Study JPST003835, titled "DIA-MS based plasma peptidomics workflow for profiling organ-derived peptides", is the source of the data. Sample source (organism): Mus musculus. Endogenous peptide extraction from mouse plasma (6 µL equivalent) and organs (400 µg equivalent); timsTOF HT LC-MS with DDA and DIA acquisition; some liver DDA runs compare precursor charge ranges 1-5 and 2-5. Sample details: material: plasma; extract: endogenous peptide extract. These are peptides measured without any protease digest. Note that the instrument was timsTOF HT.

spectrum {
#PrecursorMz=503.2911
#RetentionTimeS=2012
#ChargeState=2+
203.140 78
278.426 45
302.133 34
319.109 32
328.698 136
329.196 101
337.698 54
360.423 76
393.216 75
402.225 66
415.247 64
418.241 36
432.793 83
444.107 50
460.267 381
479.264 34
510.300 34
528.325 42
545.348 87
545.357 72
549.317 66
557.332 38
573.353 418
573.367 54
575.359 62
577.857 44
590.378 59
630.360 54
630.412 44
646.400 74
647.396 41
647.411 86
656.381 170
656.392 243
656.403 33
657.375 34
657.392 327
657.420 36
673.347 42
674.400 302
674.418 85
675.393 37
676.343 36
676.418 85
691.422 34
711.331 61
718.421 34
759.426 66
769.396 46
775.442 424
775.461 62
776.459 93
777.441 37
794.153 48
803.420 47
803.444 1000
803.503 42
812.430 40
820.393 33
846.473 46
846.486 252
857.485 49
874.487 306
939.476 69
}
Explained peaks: 203.140 [y(2) +AL], 460.267 [b(4)], 573.353 [b(5) +L], 674.400 [b(6) +T], 803.444 [b(7) +E], 402.225 [b(7)++], 874.487 [b(8) +A], 656.392 [b(6)-H2O], 657.375 [b(6)-NH3], 328.698 [b(6)-H2O++], 393.216 [b(7)-H2O++], 545.357 [a(5)], 846.486 [a(8)], 302.133 [internal TEA]
Hits:
- RGVFLTEAL: 99%
Modifications: none
Precursor mass error: +2.2 ppm
Share of listed intensity explained: 50%
Protein: DNA-binding death effector domain-containing protein 2 (Dedd2, Q8QZV0)
Position in protein: 280-288
Organism: Mus musculus
Precursor neutral mass: 1004.568 Da
Stretches of unproven order: R1-F4